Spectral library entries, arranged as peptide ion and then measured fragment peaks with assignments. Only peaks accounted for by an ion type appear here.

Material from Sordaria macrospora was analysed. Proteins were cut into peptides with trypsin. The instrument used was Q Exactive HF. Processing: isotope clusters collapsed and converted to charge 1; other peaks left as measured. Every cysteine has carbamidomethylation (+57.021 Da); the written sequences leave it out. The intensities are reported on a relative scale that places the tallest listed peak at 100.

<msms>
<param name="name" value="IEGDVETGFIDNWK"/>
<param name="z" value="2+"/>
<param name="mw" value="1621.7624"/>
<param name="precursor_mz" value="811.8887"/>
<mz>120.081 129.103 130.087 159.092 215.140 243.135 284.089 302.100 333.192 401.166 415.181 447.236 562.263 879.429 980.486 1109.529</mz>
<intensity>11 10 11 8 100 56 12 26 8 8 9 12 26 16 12 14</intensity>
<ann>"Imm-F" "y1-H2O" "y1-NH3" "Imm-W" "a2" "b2" "internal EGD-H2O" "internal EGD" "y2" "internal EGDV" "b4" "y3" "y4" "y7" "y8" "y9"</ann>
</msms>
Match probability: 0.99

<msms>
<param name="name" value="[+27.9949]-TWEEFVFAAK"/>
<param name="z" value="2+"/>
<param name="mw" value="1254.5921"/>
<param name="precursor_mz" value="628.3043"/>
<mz>102.056 120.081 129.103 130.049 130.087 147.113 159.092 218.151 288.133 289.187 298.116 316.128 436.255 445.171</mz>
<intensity>59 56 13 9 18 40 100 18 20 15 12 12 15 10</intensity>
<ann>"a1" "Imm-F" "y1-H2O" "b1" "y1-NH3" "y1" "Imm-W" "y2" "a2" "y3" "b2-H2O" "b2" "y4" "b3"</ann>
</msms>
Match probability: 0.90